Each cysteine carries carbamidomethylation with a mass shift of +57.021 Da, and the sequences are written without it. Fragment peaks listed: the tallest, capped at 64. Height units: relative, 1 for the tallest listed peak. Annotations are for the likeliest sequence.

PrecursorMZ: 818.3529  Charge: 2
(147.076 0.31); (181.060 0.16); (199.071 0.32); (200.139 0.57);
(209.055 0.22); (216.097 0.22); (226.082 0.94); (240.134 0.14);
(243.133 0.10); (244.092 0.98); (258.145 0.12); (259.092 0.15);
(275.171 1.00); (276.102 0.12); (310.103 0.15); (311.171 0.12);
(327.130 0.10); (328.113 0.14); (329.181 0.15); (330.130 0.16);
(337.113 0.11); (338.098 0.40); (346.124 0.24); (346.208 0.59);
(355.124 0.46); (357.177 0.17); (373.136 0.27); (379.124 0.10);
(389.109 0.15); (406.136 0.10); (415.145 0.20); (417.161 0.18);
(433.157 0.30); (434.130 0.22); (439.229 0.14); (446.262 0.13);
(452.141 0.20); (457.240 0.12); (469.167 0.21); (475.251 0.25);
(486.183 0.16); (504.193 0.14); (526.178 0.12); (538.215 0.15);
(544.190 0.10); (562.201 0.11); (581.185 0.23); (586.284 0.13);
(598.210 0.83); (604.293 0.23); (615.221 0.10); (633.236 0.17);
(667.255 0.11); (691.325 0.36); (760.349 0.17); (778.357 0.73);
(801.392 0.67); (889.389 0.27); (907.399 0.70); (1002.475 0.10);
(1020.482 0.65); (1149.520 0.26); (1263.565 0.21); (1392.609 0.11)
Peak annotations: 147.076 y1 +Q; 275.171 y2 +K; 346.208 y3 +A; 475.251 y4 +E; 604.293 y5 +E; 691.325 y6 +S; 778.357 y7 +S; 907.399 y8 +E; 1020.482 y9 +L; 1149.520 y10 +E; 1263.565 y11 +N; 1392.609 y12 +E; 244.092 b2 +EN; 373.136 b3 +E; 258.145 y2-NH3; 329.181 y3-NH3; 457.240 y4-H2O; 586.284 y5-H2O; 760.349 y7-H2O; 889.389 y8-H2O; 1002.475 y9-H2O; 226.082 b2-H2O; 355.124 b3-H2O; 469.167 b4-H2O; 598.210 b5-H2O; 216.097 a2; 200.139 AK internal; 243.133 EL internal; 259.092 EE internal; 328.113 SEE-H2O internal; 330.130 EEA internal; 346.124 SEE internal; 357.177 NEL internal; 417.161 SEEA internal; 433.157 ESSE internal
Candidates:
* ENENELESSEEAKQ | 99%
Modified residues: none | Calculated monoisotopic mass: 1634.6908 Da | Precursor mass error: +0.3 ppm | Bonds covered: 12 of 13 | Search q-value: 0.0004 | Source protein: Mitochondrial Ribosomal Protein, Small (mrps-30, O61818) | Measured neutral mass: 1634.691 Da | Termini: one end was not made by the enzyme | Stretches of unproven order: E1-N2

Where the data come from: The sample under study is from Caenorhabditis elegans. Sample conditions: strain: syp-4::ha(ie29); gfp::cosa-1(meIs8); genotype: HA-tagged SYP-4, GFP-tagged COSA-1; material: meiotic nuclei from germline; time: young adult (48 hours after L1); medium: peptone-enriched nematode growth medium with E. coli OP50; treatment: bait: anti-HA antibody (SYP-4::HA); extract: anti-HA immunoprecipitation, in-gel digestion. The protease used was chymotrypsin.